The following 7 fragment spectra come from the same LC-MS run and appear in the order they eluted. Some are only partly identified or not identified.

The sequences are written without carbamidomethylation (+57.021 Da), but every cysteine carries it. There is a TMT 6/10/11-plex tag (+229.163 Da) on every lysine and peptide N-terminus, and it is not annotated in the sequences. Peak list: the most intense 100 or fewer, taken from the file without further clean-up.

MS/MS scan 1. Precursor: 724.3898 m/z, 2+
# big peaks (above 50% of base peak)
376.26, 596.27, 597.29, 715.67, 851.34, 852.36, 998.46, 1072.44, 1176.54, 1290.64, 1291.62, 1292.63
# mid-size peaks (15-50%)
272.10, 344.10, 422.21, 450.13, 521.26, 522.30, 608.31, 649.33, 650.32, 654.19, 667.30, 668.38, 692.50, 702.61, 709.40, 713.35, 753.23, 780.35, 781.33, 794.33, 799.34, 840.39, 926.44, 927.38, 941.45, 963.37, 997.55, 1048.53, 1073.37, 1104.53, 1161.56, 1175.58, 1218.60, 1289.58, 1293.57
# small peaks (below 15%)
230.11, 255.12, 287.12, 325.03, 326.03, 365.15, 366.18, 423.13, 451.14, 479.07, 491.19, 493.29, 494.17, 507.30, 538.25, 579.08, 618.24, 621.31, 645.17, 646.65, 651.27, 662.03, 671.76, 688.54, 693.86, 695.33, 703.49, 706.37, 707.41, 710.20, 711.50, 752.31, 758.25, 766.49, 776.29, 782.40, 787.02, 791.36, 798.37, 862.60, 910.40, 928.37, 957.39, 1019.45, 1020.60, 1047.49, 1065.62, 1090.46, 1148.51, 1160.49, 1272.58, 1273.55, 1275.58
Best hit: NYTSVYDK (90%); or GYAQMAPVQPR as its M+1 isotope (5%)
Monoisotopic mass: 1446.7760 Da | Precursor mass error: -7.6 ppm
Annotated peaks (top candidate): 376.26 is y1; 491.19 is y2; 654.19 is y3; 753.23 is y4; 840.39 is y5; 941.45 is y6; 1104.53 is y7; 344.10 is b1; 507.30 is b2; 608.31 is b3; 695.33 is b4; 794.33 is b5; 957.39 is b6; 1072.44 is b7; 776.29 is b5-18; 479.07 is a2; 715.67 is precursor-18^2; 1073.37 is b7+i

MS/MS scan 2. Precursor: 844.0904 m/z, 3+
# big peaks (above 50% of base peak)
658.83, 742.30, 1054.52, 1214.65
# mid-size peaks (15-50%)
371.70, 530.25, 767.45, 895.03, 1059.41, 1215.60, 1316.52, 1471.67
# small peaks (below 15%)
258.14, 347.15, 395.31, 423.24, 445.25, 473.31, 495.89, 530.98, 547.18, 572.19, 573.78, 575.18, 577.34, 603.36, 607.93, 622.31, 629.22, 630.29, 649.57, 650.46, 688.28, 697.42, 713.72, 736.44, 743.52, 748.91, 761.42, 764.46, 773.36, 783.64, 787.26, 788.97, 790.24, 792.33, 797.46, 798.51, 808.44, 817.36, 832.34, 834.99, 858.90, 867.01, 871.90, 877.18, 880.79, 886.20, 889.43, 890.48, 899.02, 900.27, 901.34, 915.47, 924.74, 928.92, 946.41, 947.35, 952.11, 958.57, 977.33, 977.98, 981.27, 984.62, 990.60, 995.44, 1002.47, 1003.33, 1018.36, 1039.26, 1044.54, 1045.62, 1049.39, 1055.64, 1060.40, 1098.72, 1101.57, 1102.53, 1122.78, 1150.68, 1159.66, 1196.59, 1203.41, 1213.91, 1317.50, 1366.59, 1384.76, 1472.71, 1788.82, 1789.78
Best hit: no confident match

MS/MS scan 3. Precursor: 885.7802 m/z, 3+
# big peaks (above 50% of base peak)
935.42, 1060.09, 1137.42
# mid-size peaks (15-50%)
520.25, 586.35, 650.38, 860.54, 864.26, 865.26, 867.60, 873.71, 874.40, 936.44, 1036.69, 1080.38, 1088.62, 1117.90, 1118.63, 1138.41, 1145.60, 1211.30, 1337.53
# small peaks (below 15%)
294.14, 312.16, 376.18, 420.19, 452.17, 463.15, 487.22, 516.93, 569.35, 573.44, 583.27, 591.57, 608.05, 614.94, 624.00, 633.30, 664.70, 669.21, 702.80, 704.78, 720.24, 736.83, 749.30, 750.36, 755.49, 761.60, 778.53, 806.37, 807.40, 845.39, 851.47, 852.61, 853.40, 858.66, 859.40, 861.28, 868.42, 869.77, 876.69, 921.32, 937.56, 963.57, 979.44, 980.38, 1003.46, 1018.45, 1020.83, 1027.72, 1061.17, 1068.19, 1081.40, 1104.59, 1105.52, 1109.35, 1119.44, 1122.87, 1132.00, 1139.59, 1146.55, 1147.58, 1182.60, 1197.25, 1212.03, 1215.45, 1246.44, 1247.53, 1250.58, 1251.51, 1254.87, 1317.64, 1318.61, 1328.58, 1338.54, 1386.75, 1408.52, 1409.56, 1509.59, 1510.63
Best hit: not identified

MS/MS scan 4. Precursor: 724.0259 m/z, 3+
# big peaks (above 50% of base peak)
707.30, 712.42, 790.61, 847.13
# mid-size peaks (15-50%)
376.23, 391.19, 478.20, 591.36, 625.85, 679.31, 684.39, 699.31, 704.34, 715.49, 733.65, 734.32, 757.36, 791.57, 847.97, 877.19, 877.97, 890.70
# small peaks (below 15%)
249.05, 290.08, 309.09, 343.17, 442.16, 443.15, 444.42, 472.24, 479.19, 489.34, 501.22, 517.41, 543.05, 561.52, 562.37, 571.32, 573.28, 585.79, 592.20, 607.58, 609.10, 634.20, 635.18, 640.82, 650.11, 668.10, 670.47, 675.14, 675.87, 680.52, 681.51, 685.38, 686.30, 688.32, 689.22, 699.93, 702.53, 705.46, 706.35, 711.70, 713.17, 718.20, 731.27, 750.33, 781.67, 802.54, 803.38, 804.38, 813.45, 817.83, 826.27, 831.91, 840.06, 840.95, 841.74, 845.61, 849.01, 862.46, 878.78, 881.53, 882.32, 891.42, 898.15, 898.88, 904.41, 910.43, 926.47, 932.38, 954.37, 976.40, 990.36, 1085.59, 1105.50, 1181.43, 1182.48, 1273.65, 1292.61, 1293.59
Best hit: QEFVDM(+15.99)EGWVLLSTDR (90%)
Monoisotopic mass: 2169.0615 Da | Precursor mass error: -2.6 ppm
Annotated peaks: 290.08 is y2; 391.19 is y3; 478.20 is y4; 704.34 is y6; 803.38 is y7; 634.20 is b3; 1181.43 is b8; 684.39 is b9^2; 734.32 is b10^2; 790.61 is b11^2; 847.13 is b12^2; 890.70 is b13^2; 573.28 is y5-18; 715.49 is b4-18; 591.36 is y5 or b8^2; 479.19 is y4+i; 705.46 is y6+i; 1182.48 is b8+i

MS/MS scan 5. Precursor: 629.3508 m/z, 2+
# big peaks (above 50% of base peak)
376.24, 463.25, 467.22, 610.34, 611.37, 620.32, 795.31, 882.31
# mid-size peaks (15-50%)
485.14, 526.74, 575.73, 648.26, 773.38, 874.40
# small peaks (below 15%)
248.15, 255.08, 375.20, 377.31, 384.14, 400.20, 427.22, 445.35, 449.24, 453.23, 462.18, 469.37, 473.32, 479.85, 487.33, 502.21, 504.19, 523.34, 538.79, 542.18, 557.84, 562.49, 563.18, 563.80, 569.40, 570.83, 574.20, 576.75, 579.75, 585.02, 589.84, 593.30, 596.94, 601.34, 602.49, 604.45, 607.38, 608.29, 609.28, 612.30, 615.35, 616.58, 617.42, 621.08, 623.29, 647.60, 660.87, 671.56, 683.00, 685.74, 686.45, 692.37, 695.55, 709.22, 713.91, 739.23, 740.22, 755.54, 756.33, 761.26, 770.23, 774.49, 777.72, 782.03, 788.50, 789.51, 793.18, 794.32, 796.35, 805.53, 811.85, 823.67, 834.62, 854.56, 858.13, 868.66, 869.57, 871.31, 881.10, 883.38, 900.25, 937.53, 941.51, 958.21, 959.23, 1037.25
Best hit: none found

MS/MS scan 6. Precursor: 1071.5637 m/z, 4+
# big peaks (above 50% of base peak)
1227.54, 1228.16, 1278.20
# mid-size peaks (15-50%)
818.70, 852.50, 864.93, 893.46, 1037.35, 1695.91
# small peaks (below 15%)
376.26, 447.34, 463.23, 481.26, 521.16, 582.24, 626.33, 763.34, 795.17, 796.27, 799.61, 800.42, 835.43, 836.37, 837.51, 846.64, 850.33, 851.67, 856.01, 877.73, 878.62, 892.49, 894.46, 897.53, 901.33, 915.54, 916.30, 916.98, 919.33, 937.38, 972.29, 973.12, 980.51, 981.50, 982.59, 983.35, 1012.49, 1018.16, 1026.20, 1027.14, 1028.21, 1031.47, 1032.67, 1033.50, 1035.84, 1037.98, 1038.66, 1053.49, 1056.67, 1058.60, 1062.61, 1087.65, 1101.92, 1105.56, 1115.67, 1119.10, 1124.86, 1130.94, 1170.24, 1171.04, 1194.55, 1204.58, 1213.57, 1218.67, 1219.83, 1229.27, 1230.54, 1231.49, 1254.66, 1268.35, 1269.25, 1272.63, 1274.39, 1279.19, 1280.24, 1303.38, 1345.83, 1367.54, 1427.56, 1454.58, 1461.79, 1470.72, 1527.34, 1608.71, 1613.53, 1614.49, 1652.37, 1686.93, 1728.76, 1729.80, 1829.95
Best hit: KLDDQSEDEALELEGPLITPGSGSIYSSPGLYSK (99%)
Monoisotopic mass: 4282.2353 Da | Precursor mass error: -2.2 ppm
Annotated peaks: 376.26 is y1; 463.23 is y2; 626.33 is y3; 893.46 is y6; 980.51 is y7; 1230.54 is y9; 1728.76 is y15; 864.93 is y15^2; 1829.95 is y16; 915.54 is y16^2; 1105.56 is y20^2; 1170.24 is y21^2; 1058.60 is b5; 916.30 is b12^2; 973.12 is b13^2; 1037.35 is b14^2; 1171.04 is b17^2; 1227.54 is b18^2; 1278.20 is b19^2; 1527.34 is b25^2; 1652.37 is b27^2; 1695.91 is b28^2; 1213.57 is y9-17; 1269.25 is b19-18^2; 894.46 is y6+i; 981.50 is y7+i; 1231.49 is y9+i; 1729.80 is y15+i

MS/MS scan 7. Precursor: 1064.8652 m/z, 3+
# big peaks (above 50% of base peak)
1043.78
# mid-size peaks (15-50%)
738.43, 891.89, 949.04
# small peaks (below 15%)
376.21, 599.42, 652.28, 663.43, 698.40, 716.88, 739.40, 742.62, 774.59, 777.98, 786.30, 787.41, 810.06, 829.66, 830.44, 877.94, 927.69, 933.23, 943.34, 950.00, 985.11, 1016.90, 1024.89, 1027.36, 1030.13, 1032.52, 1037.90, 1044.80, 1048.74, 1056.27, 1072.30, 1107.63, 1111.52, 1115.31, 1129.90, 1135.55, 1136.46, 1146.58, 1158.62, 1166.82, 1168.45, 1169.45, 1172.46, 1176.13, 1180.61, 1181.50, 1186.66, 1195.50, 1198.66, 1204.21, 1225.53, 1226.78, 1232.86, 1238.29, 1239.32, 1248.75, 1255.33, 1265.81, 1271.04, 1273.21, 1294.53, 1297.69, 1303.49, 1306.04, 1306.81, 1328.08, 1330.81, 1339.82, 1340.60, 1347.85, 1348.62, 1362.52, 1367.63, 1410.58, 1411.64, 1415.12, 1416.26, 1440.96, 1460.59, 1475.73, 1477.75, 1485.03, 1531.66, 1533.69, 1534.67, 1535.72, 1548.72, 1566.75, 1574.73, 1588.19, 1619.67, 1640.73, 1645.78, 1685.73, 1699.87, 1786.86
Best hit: VEQAEFSDLNLVAHANGGFSVDM(+15.99)EVLR (99%)
Monoisotopic mass: 3191.5760 Da | Precursor mass error: -0.7 ppm
Annotated peaks: 663.43 is y5; 1111.52 is y9; 1168.45 is y10; 1225.53 is y11; 1410.58 is y13; 810.06 is y15^2; 1204.21 is y22^2; 786.30 is b5; 933.23 is b6; 1135.55 is b8; 1248.75 is b9; 1362.52 is b10; 1475.73 is b11; 738.43 is b11^2; 1574.73 is b12; 1645.78 is b13; 891.89 is b14^2; 927.69 is b15^2; 1115.31 is b19^2; 1158.62 is b20^2; 1265.81 is b22^2; 1107.63 is a8; 787.41 is b5+i; 1136.46 is b8+i; 1169.45 is y10+i

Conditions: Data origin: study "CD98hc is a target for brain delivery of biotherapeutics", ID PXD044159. Sample species: Homo sapiens. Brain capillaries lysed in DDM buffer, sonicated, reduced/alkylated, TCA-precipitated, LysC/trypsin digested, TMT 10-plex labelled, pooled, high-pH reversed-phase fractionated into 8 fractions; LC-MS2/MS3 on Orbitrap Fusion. The proteins underwent trypsin digestion. The mass spectrometer used was Orbitrap Fusion, with CID as the fragmentation method. Fragment masses are of low resolution, good to about 0.5 m/z.